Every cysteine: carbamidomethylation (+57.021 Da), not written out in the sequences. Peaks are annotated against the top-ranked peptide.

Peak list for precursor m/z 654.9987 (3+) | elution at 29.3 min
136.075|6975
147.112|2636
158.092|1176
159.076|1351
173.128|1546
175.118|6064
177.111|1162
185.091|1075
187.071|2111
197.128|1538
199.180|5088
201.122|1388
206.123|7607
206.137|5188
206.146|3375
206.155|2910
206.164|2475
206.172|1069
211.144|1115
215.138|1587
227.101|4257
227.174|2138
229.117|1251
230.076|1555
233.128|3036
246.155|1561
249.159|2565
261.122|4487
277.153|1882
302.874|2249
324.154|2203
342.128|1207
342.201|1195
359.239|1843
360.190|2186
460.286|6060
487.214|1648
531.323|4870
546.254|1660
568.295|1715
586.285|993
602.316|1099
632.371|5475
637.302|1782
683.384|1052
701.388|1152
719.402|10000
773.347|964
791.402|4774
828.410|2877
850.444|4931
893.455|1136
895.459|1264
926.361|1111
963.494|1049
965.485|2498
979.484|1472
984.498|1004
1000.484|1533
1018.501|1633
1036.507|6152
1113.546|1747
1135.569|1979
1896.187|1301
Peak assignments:
y1: 175.118
y2: 246.155
y3: 359.239
y4: 460.286
y5: 531.323
y6: 632.371
y7: 719.402
y8: 850.444
y9: 979.484
y10: 1036.507
y11: 1135.569
b2: 227.174
b3: 342.201
b5: 568.295
b7: 828.410
b9: 984.498
b10: 1113.546
y1-NH3: 158.092
y7-H2O: 701.388
y10-H2O: 1018.501
a2: 199.180
GE-CO internal: 159.076
GE internal: 187.071
TL-H2O internal: 197.128
LD-CO internal: 201.122
TL internal: 215.138
PE internal: 227.101
LD internal: 229.117
PY-CO internal: 233.128
PY internal: 261.122
PEP internal: 324.154
DPE internal: 342.128
PYV internal: 360.190
PEPY internal: 487.214
PYVGE internal: 546.254
PEPYV internal: 586.285
imm(Y): 136.075
Assignment: LLDPEPYVGEMSTATLAR
Probability: 0.99
Molecular formula: C86H139N21O29S; Theoretical neutral mass: 1961.9768 Da; Precursor mass error: -1.3 ppm; Bond coverage: 14 of 17; Protein: Cullin-associated NEDD8-dissociated protein 2 (Cand2, Q6ZQ73); Protein's organism: Mus musculus; Observed mass: 1961.974 Da; Order not fixed by the main ion series: P4-E5, P6-Y7

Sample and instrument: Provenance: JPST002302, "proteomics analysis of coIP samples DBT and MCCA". Organism(s): Mus musculus. Conditions of this sample: treatment: anti-DBT antibody pull-down. Digest: trypsin. Recorded with HCD fragmentation (instrument: Q Exactive).